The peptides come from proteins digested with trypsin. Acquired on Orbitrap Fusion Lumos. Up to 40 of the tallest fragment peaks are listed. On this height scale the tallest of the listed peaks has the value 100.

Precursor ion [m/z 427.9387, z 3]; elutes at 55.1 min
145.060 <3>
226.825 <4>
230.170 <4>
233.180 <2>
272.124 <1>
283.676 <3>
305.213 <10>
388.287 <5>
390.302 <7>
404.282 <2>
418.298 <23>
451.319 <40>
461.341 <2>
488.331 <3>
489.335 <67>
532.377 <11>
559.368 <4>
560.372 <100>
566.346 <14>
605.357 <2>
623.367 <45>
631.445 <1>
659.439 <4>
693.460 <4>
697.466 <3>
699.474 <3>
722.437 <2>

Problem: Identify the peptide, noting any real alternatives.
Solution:
1. [TMTpro]-LAAVGDK[TMTpro] (confident)

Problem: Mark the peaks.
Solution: 560.372 [b3], 489.335 [b2], 623.367 [y3], 451.319 [y1], 418.298 [b1], 566.346 [y2], 532.377 [a3], 305.213 [intact tag], 390.302 [a1], 659.439 [b4], 283.676 [y2^2], 461.341 [a2], 722.437 [y4], 605.357 [y3-18], 631.445 [a4], 272.124 [internal-VGD]

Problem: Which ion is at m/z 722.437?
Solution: The identity of the m/z 722.437 peak is y4: the last 4 residues (VGDK), charge 1+.

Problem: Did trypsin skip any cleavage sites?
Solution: It has none.

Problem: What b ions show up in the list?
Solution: b1, b2, b3 and b4.